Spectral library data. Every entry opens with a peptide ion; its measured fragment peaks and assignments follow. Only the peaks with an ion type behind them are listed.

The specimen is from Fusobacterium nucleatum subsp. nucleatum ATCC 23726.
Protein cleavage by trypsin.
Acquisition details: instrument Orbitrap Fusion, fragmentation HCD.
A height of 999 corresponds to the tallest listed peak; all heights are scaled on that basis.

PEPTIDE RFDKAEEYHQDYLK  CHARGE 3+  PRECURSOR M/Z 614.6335
mz:147.112 int:580 (y1)
mz:260.197 int:137 (y2)
mz:266.125 int:73 (int(HQ))
mz:300.667 int:108 (b5-H2O(2+))
mz:309.673 int:63 (b5(2+))
mz:381.156 int:127 (int(HQD))
mz:402.205 int:191 (y6(2+))
mz:407.159 int:96 (int(QDY))
mz:419.206 int:386 (b3)
mz:423.260 int:163 (y3)
mz:483.743 int:95 (y7(2+))
mz:538.288 int:95 (y4)
mz:544.221 int:139 (int(YHQD))
mz:547.303 int:122 (b4)
mz:588.779 int:405 (b9(2+))
mz:608.961 int:92 (parent-NH3(3+))
mz:618.342 int:72 (b5)
mz:644.298 int:66 (b10-NH3(2+))
mz:648.327 int:93 (y5-H2O)
mz:649.324 int:138 (y5-NH3)
mz:652.809 int:185 (b10(2+))
mz:666.348 int:179 (y5)
mz:701.321 int:102 (b11-H2O(2+))
mz:701.809 int:184 (b11-NH3(2+))
mz:710.323 int:999 (b11(2+))
mz:712.340 int:74 (y11(2+))
mz:747.382 int:144 (b6)
mz:783.346 int:110 (b12-NH3(2+))
mz:791.853 int:430 (b12(2+))
mz:803.406 int:241 (y6)
mz:876.428 int:258 (b7)
mz:966.459 int:100 (y7)
mz:1011.498 int:112 (a8)
mz:1039.484 int:191 (b8)
mz:1176.527 int:64 (b9)
Conf.: 0.99

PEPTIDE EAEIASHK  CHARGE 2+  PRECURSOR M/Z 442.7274
mz:102.055 int:141 (a1)
mz:110.071 int:90 (imm. H)
mz:129.102 int:999 (y1-H2O)
mz:130.086 int:35 (y1-NH3)
mz:147.113 int:76 (y1)
mz:173.093 int:136 (a2)
mz:183.077 int:160 (b2-H2O)
mz:201.087 int:63 (b2)
mz:266.162 int:65 (y2-H2O)
mz:284.173 int:115 (y2)
mz:312.118 int:32 (b3-H2O)
mz:333.683 int:39 (y6-H2O(2+))
mz:371.206 int:124 (y3)
mz:409.219 int:28 (int(IASH))
mz:424.234 int:67 (y4-H2O)
mz:425.218 int:33 (y4-NH3)
mz:555.325 int:135 (y5)
mz:666.369 int:51 (y6-H2O)
mz:684.376 int:75 (y6)
Conf.: 0.98

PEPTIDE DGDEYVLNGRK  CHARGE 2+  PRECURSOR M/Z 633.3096
mz:129.102 int:125 (y1-H2O)
mz:136.075 int:114 (imm. Y)
mz:145.060 int:65 (a2)
mz:147.111 int:51 (y1)
mz:173.055 int:270 (b2)
mz:228.134 int:40 (int(LN))
mz:245.076 int:218 (int(DE))
mz:265.118 int:48 (int(EY-CO))
mz:270.072 int:122 (b3-H2O)
mz:288.083 int:598 (b3)
mz:293.114 int:66 (int(EY))
mz:360.236 int:143 (y3)
mz:399.117 int:101 (b4-H2O)
mz:408.140 int:84 (int(DEY))
mz:417.124 int:292 (b4)
mz:425.248 int:68 (y7(2+))
mz:457.253 int:105 (y4-NH3)
mz:474.278 int:425 (y4)
mz:480.768 int:89 (y8-H2O(2+))
mz:489.772 int:65 (y8(2+))
mz:552.198 int:81 (a5)
mz:562.180 int:78 (b5-H2O)
mz:570.335 int:137 (y5-NH3)
mz:575.792 int:69 (y10(2+))
mz:580.189 int:169 (b5)
mz:587.364 int:999 (y5)
mz:669.405 int:107 (y6-NH3)
mz:686.432 int:808 (y6)
mz:832.462 int:96 (y7-NH3)
mz:849.498 int:554 (y7)
mz:961.511 int:56 (y8-NH3)
mz:978.540 int:125 (y8)
Conf.: 0.99